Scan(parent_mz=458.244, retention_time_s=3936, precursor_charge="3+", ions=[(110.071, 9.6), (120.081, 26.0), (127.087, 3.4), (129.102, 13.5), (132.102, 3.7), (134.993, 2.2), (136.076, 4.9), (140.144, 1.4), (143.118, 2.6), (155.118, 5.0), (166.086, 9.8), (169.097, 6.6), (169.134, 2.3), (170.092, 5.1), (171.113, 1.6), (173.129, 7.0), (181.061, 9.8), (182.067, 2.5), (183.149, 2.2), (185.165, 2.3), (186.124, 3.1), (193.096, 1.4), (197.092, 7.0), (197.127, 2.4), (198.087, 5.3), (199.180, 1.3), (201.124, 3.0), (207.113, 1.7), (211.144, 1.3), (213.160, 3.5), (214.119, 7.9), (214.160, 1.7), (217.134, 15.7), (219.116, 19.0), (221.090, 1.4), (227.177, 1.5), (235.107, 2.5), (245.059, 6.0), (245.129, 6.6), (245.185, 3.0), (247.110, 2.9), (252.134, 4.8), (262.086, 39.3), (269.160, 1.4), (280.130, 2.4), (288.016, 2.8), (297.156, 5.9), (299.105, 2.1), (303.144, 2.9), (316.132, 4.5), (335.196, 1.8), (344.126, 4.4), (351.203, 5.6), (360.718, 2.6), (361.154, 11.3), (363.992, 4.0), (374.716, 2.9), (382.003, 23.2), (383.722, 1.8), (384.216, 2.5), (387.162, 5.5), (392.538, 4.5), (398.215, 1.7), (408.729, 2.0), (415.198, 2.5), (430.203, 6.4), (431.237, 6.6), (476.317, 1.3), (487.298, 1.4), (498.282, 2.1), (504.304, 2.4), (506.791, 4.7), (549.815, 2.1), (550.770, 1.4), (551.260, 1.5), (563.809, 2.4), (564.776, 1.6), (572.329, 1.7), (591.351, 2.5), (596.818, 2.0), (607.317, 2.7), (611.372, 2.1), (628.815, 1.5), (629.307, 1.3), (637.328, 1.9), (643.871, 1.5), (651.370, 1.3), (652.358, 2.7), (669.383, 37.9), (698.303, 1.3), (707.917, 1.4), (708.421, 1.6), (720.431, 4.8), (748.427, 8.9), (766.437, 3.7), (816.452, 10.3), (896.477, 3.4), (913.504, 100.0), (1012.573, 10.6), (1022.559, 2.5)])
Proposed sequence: VNM[Oxidation]VPFPRLHF, probability 0.99
Modified residues: oxidation on M3
Chemical formula: C65H97N17O14S
Calculated mass: 1371.7122 Da
Explained intensity: 61%
Bond coverage: 9 of 10
Observed mass: 1371.710 Da
Fragment annotation: y1 +F at 166.086, y2 +H at 303.144, y4 +RL at 572.329, y5 +P at 669.383, y5^2 at 335.196, y6 +F at 816.452, y6^2 at 408.729, y7 +P at 913.504, y8 +V at 1012.573, y8^2 at 506.791, y10^2 +NM[Oxidation] at 637.328, b2 +VN at 214.119, b3 +M[Oxidation] at 361.154, y3-H2O at 398.215, y5-NH3 at 652.358, y7-NH3 at 896.477, y8-NH3^2 at 498.282, y10-NH3^2 at 628.815, b2-NH3 at 197.092, b3-CH4SO at 297.156, b3-NH3 at 344.126, a2 at 186.124, int VP-CO at 169.134, int VP at 197.127, int PF-CO at 217.134, int M[Oxidation]V-CO at 219.116, int PF at 245.129, int M[Oxidation]V at 247.110, int NM[Oxidation] at 262.086, int PRLH at 504.304, int PFPRLH at 748.427, H immonium at 110.071, F immonium at 120.081

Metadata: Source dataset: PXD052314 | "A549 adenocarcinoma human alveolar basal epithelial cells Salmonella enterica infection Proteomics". The study's record names Escherichia coli and Homo sapiens. Experimental condition: strain: A549; material: cells. Protease: none. MS/MS on Orbitrap Exploris 480, fragmentation by HCD.